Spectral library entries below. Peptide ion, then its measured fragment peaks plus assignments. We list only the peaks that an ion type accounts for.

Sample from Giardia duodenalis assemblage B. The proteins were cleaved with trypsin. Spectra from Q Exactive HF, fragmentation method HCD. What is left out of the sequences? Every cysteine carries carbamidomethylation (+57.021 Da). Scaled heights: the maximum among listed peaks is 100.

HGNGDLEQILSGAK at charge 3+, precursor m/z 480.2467
101.071 26 immonium Q
102.055 66 immonium E
110.071 47 immonium H
129.102 66 y1-H2O
130.086 23 y1-NH3
147.113 40 y1
195.089 17 b2
200.140 11 y2-H2O
201.123 100 y2-NH3
218.149 14 y2
275.170 29 y3
349.714 21 y7-H2O++
362.155 8 b7++
362.202 73 y4
366.151 13 b4
463.168 12 b5-H2O
475.287 80 y5
566.267 16 a6
576.253 8 b6-H2O
577.240 9 b6-NH3
588.371 52 y6
594.262 85 b6
695.309 10 a7
698.424 8 y7-H2O
699.406 27 y7-NH3
716.432 31 y7
723.303 37 b7
845.478 14 y8
851.366 29 b8
P(correct): 0.99

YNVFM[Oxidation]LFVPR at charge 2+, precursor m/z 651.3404
104.053 5 immonium M
120.081 27 immonium F
136.076 100 immonium Y
158.093 2 y1-NH3
175.119 15 y1
186.125 7 int. NV-CO
214.119 3 int. NV
250.119 9 a2
255.145 9 y2-NH3
261.087 13 b2-NH3
272.171 41 y2
278.113 99 b2
295.111 6 int. FM[Oxidation]
360.157 3 b3-NH3
371.239 15 y3
377.182 13 b3
408.195 4 int. FM[Oxidation]L
518.308 20 y4
631.393 22 y5
714.430 18 y6-CH4SO
778.426 15 y6
861.499 41 y7-CH4SO
925.496 26 y7
960.568 19 y8-CH4SO
1024.568 12 y8
P(correct): 0.99

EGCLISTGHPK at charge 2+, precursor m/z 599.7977
84.045 9 immonium E-H2O
84.081 23 immonium K-NH3
86.097 31 immonium L/I
102.056 8 a1
110.072 13 immonium H
129.102 63 y1-H2O
130.086 5 y1-NH3
133.043 37 immonium C(cam)
147.113 7 y1
169.060 9 b2-H2O
187.071 4 b2
226.155 6 y2-H2O
244.166 44 y2
296.136 3 int. TGH
319.109 5 a3
329.091 100 b3-H2O
347.101 51 b3
381.225 5 y3
383.167 30 int. STGH
432.192 7 a4
438.247 9 y4
442.174 18 b4-H2O
460.188 9 b4
506.762 4 y9++
539.296 13 y5
555.258 3 b5-H2O
626.325 91 y6
721.405 6 y7-H2O
739.410 58 y7
852.491 26 y8
P(correct): 0.99